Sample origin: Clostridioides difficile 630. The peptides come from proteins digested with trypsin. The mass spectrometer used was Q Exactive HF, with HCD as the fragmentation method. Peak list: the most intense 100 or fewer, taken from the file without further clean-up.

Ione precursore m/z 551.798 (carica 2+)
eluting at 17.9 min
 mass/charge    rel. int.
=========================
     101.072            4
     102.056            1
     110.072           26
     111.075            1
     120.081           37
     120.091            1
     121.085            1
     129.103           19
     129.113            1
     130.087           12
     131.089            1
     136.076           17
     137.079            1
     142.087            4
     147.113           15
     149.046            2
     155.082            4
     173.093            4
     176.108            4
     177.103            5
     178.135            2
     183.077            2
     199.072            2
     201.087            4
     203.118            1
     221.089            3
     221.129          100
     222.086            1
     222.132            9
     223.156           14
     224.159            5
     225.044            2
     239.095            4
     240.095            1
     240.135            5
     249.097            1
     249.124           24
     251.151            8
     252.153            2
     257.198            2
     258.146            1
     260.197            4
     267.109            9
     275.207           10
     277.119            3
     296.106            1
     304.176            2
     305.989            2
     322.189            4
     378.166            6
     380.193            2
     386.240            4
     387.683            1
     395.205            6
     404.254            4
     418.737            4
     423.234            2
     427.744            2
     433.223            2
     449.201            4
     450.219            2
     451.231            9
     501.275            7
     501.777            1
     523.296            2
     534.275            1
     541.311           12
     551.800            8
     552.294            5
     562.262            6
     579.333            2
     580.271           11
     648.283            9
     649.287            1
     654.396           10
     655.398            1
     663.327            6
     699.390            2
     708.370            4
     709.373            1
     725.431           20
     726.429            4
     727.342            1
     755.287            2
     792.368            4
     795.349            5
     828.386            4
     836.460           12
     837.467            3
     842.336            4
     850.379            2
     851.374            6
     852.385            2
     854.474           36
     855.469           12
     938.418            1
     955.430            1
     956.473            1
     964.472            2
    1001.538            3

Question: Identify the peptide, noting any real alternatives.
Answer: TFEALHEKK [99%]

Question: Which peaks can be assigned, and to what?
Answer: {"102.056": "E immonium", "110.072": "H immonium", "111.075": "H immonium M+1", "120.081": "F immonium", "121.085": "F immonium M+1", "129.103": "y1-18", "130.087": "y1-17", "131.089": "y1-17 M+1", "147.113": "y1", "173.093": "int(EA-28)", "183.077": "int(EA-18)", "201.087": "int(EA)", "221.129": "a2", "222.132": "a2 M+1", "223.156": "int(LH-28)", "224.159": "int(LH-28) M+1", "240.135": "int(EK-18)", "249.097": "int(HE-18)", "249.124": "b2", "251.151": "int(LH)", "252.153": "int(LH) M+1", "257.198": "y2-18", "258.146": "int(EK)", "267.109": "int(HE)", "275.207": "y2", "277.119": "int(FE)", "322.189": "int(ALH)", "378.166": "b3", "380.193": "int(LHE)", "386.240": "y3-18", "395.205": "int(HEK)", "404.254": "y3", "418.737": "y7-18^2+", "427.744": "y7^2+", "449.201": "b4", "451.231": "int(EALH)", "501.275": "y8^2+", "501.777": "y8^2+ M+1", "523.296": "y4-18", "541.311": "y4", "551.800": "precursor^2+", "654.396": "y5", "655.398": "y5 M+1", "725.431": "y6", "726.429": "y6 M+1", "828.386": "b7", "836.460": "y7-18", "837.467": "y7-18 M+1", "854.474": "y7", "956.473": "b8", "1001.538": "y8"}

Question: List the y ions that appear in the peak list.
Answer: y1, y2, y3, y4, y5, y6, y7 and y8.

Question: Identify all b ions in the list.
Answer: b2, b3, b4, b7 and b8.